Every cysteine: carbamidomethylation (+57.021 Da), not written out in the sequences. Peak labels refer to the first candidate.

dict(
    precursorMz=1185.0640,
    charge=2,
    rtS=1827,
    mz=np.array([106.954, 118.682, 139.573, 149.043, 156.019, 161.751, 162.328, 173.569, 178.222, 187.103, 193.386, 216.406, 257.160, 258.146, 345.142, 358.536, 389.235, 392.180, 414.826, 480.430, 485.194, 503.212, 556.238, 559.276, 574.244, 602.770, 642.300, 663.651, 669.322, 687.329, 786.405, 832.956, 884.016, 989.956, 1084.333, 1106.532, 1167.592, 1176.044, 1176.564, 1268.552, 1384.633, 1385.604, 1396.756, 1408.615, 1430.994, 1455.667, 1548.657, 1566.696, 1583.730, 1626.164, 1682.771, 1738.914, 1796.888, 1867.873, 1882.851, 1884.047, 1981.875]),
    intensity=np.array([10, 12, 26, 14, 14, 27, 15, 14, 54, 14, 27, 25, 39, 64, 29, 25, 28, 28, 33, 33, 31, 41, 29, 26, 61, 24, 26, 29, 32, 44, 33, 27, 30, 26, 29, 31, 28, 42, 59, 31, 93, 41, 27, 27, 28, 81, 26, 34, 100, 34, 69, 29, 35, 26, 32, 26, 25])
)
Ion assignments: y14 1583.730 | y12 1384.633 | y13 1455.667 | y2-NH3 258.146 | b6 574.244 | precursor-NH3²⁺ 1176.564 | b7 687.329 | precursor-H2O²⁺ 1176.044 | b5 503.212 | y2-H2O 257.160 | y14-NH3 1566.696 | b8 786.405 | b7-H2O 669.322 | b5-H2O 485.194 | internal SEQ 345.142 | b6-H2O 556.238 | b19 1981.875
Possible peptides:
- ASSEQALVQAGSYSRDSEDLQK | 90%
Mods: none; Chemical formula: C97H157N29O40; Monoisotopic mass: 2368.1143 Da; Intensity explained: 43%; Measured neutral mass: 2368.113 Da

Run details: The sample: run type: standard. The spectra were recorded with HCD fragmentation. Origin: chemical peptide synthesis.